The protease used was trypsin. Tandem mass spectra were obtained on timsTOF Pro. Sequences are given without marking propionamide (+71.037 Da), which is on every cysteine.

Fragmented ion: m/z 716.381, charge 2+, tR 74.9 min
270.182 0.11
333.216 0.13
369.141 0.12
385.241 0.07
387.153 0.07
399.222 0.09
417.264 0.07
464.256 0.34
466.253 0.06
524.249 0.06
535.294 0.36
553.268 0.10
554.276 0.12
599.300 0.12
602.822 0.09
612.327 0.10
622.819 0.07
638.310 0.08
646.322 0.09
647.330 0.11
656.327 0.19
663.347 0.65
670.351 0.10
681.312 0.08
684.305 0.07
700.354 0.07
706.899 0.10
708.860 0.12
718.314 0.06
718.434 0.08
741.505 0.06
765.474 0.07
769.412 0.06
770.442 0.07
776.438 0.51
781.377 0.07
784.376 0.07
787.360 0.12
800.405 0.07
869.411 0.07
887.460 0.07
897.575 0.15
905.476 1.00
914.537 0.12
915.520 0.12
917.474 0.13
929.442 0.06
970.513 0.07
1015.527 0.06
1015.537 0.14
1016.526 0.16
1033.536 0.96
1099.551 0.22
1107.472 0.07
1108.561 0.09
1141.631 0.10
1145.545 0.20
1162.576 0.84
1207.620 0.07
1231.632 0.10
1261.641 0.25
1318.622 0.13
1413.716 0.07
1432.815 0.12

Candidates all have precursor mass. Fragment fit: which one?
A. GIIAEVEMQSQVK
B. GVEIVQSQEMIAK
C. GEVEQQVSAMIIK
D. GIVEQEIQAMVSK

Option D: GIVEQEIQAMVSK.

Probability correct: 0.99
Fragment assignments:
333.216  y3
464.256  y4
535.294  y5
663.347  y6
776.438  y7
905.476  y8
1033.536  y9
1162.576  y10
1261.641  y11
270.182  b3
399.222  b4
656.327  b6
769.412  b7
1099.551  b10
646.322  y6-17
887.460  y8-18
1015.527  y9-18
1016.526  y9-17
1145.545  y10-17
622.819  y11-17^2+
638.310  b6-18
369.141  int(EQE-18)
387.153  int(EQE)